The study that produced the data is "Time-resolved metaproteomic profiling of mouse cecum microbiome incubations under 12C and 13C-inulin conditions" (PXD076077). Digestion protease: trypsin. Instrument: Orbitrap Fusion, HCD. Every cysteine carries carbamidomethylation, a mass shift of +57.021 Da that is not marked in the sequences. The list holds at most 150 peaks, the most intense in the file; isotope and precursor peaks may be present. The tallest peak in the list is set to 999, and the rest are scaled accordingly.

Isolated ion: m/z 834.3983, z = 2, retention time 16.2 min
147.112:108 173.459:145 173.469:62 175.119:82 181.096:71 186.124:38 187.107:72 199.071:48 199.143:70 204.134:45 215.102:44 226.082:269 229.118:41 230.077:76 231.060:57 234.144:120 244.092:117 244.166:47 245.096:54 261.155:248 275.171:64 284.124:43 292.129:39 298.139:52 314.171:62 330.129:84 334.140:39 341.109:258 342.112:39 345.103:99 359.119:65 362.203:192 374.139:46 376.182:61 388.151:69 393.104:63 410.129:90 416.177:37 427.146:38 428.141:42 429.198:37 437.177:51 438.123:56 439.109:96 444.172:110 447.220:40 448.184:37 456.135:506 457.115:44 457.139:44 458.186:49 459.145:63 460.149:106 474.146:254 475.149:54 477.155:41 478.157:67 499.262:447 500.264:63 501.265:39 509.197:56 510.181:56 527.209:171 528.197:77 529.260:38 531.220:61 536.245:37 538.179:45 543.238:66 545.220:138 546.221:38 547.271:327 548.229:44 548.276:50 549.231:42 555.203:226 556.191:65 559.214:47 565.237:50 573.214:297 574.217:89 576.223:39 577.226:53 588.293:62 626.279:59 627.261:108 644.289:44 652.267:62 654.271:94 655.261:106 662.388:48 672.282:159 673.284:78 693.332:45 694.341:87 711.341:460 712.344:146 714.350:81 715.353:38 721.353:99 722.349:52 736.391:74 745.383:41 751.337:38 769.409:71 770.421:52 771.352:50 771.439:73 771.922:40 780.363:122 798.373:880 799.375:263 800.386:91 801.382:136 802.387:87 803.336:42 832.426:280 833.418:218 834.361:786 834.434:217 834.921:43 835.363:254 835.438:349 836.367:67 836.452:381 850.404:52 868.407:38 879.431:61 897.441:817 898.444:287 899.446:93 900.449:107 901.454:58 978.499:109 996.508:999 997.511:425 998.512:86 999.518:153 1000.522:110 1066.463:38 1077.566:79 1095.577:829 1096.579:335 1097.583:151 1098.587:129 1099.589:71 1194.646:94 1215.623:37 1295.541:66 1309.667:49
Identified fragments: 147.112 [y1+]; 275.171 [y3+]; 362.203 [y4+]; 499.262 [y5+]; 711.341 [y7+]; 798.373 [y8+]; 897.441 [y9+]; 996.508 [y10+]; 1095.577 [y11+]; 1194.646 [y12+]; 1309.667 [y13+]; 244.092 [b2+]; 359.119 [b3+]; 474.146 [b4+]; 573.214 [b5+]; 672.282 [b6+]; 771.352 [b7+]; 693.332 [y7-H2O+]; 780.363 [y8-H2O+]; 879.431 [y9-H2O+]; 978.499 [y10-H2O+]; 1077.566 [y11-H2O+]; 226.082 [b2-H2O+]; 341.109 [b3-H2O+]; 456.135 [b4-H2O+]; 457.115 [b4-NH3+]; 555.203 [b5-H2O+]; 556.191 [b5-NH3+]; 654.271 [b6-H2O+]; 655.261 [b6-NH3+]; 545.220 [a5+]; 644.289 [a6+]; 187.107 [int VS]; 199.143 [int VV]; 215.102 [int DV]; 230.077 [int ND]; 231.060 [int DD]; 314.171 [int DVV]; 330.129 [int DDV]; 345.103 [int NDD]; 429.198 [int DDVV]; 437.177 [int SPDH]; 444.172 [int NDDV]; 565.237 [int PDHSGA]; 342.112 [b3-H2O+ iso1]; 457.139 [b4-H2O+ iso1]; 475.149 [b4+ iso1]; 500.264 [y5+ iso1]; 501.265 [y5+ iso2]; 546.221 [a5+ iso1]; 574.217 [b5+ iso1]; 673.284 [b6+ iso1]; 712.344 [y7+ iso1]; 799.375 [y8+ iso1]; 898.444 [y9+ iso1]; 899.446 [y9+ iso2]; 900.449 [y9+ iso3]; 997.511 [y10+ iso1]; 998.512 [y10+ iso2]; 1096.579 [y11+ iso1]; 1097.583 [y11+ iso2]; 1098.587 [y11+ iso3]
Candidate peptides:
1. ENDDVVVVSPDHSGAK (prob. 0.99)
Modifications: none | Chemical formula: C69H110N20O28 | Calculated mass: 1666.7798 Da | Precursor mass error: +1.3 ppm | Bond coverage: 12 of 15 | Residues the ladder does not order: E1-N2, P10-D11, G14-A15